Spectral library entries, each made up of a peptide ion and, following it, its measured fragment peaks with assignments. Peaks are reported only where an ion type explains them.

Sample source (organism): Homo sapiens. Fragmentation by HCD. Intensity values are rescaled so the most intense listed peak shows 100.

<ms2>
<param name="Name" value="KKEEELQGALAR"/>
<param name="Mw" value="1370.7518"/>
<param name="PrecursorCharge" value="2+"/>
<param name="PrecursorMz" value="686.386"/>
<data>
  <Peak mass="101.108" rel_int="6" ann="a1"/>
  <Peak mass="175.119" rel_int="23" ann="y1"/>
  <Peak mass="240.172" rel_int="4" ann="b2-NH3"/>
  <Peak mass="246.157" rel_int="5" ann="y2"/>
  <Peak mass="257.198" rel_int="24" ann="b2"/>
  <Peak mass="368.232" rel_int="6" ann="b3-H2O"/>
  <Peak mass="386.241" rel_int="10" ann="b3"/>
  <Peak mass="430.281" rel_int="4" ann="y4"/>
  <Peak mass="487.298" rel_int="25" ann="y5"/>
  <Peak mass="515.283" rel_int="3" ann="b4"/>
  <Peak mass="613.825" rel_int="3" ann="y11-NH3++"/>
  <Peak mass="615.359" rel_int="25" ann="y6"/>
  <Peak mass="622.337" rel_int="91" ann="y11++"/>
  <Peak mass="644.332" rel_int="9" ann="b5"/>
  <Peak mass="677.380" rel_int="19" ann="precursor-H2O++"/>
  <Peak mass="677.872" rel_int="49" ann="precursor-NH3++"/>
  <Peak mass="728.441" rel_int="28" ann="y7"/>
  <Peak mass="757.406" rel_int="5" ann="b6"/>
  <Peak mass="857.488" rel_int="21" ann="y8"/>
  <Peak mass="885.462" rel_int="4" ann="b7"/>
  <Peak mass="986.523" rel_int="36" ann="y9"/>
  <Peak mass="1115.572" rel_int="100" ann="y10"/>
  <Peak mass="1243.665" rel_int="19" ann="y11"/>
</data>
</ms2>
Reliability: very high